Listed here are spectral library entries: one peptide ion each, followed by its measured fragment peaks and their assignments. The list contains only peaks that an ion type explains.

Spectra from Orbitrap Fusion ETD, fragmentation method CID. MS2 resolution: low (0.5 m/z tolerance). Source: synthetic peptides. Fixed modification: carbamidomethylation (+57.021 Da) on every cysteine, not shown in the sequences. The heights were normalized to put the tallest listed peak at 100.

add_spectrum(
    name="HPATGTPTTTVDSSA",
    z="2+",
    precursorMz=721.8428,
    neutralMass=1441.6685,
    mz_array=[361.2, 379.2, 478.2, 547.3, 565.2, 566.2, 579.2, 634.0, 677.3, 680.3, 712.7, 864.4, 865.5, 878.4, 879.4, 965.4, 966.4, 1064.5, 1065.5, 1179.5, 1266.5],
    intensity_array=[10, 37, 18, 15, 63, 26, 21, 98, 100, 21, 55, 27, 19, 76, 40, 33, 21, 76, 61, 20, 12],
    ion=["y4-H2O", "y4", "y5", "b6-H2O", "b6", "b6 13C", "y6", "b13++", "b14++", "y7", "precursor-H2O++", "b9", "b9 13C", "y9", "y9 13C", "b10", "b10 13C", "b11", "b11 13C", "b12", "b13"]
)
Conf.: 0.99